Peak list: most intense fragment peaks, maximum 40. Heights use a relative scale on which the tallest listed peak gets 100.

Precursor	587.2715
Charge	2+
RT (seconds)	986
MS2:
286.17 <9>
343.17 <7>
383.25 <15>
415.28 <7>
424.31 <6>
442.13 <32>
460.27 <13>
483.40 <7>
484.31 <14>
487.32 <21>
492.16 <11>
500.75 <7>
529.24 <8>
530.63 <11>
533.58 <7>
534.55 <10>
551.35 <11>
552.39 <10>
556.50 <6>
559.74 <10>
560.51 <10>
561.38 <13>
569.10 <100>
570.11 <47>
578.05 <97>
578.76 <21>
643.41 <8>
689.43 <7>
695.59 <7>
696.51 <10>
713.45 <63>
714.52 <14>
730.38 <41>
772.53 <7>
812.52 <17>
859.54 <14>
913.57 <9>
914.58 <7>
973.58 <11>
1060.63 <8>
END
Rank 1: LSNESNNETR(+10.01)
Probability: 99%
Other possibilities: -
PTMs: a heavy SILAC label on R10
Share of listed intensity explained: 31%
Bond coverage: 8 of 9
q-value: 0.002
Species: Staphylococcus aureus
Observed mass: 1172.528 Da
Stretches of unproven order: T9-R10
What each peak is:
| m/z | ion |
|---|---|
| 286.17 | y(2) |
| 415.28 | y(3) |
| 487.32 | y(8)(2+) |
| 529.24 | y(4) |
| 578.05 | prec-H2O(2+) |
| 643.41 | y(5) |
| 730.38 | y(6) |
| 859.54 | y(7) |
| 973.58 | y(8) |
| 1060.63 | y(9) |

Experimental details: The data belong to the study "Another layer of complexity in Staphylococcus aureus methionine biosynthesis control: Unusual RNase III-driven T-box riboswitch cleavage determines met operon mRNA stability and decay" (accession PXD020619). Source species: Staphylococcus aureus subsp. aureus str. Newman. The digestion used trypsin. Ion dissociation was performed by CID. Fragments were measured at unit resolution, so match them within 0.5 m/z.